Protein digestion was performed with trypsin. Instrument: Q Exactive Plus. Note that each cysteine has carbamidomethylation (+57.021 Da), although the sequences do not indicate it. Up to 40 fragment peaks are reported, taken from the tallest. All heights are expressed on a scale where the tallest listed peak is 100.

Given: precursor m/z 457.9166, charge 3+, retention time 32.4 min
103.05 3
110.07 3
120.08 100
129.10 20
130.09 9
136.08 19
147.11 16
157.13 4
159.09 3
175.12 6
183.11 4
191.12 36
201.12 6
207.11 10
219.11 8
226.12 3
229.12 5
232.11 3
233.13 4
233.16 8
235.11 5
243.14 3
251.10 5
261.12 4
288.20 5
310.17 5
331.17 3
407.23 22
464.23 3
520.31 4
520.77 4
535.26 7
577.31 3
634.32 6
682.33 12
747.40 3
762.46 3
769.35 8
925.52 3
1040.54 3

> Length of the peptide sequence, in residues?
The peptide is 11 residues long.

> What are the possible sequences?
AFLDYNKIPYK (0.99)

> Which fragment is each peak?
imm F 120.08; y1-H2O 129.10; y1-NH3 130.09; imm Y 136.08; y1 147.11; a2 191.12; internal LD-CO 201.12; b2 219.11; internal LD 229.12; internal PY-CO 233.13; internal NK 243.14; internal PY 261.12; y2 310.17; y3 407.23; y4 520.31; y8²⁺ 520.77; y9²⁺ 577.31; y6 762.46; y7 925.52; y8 1040.54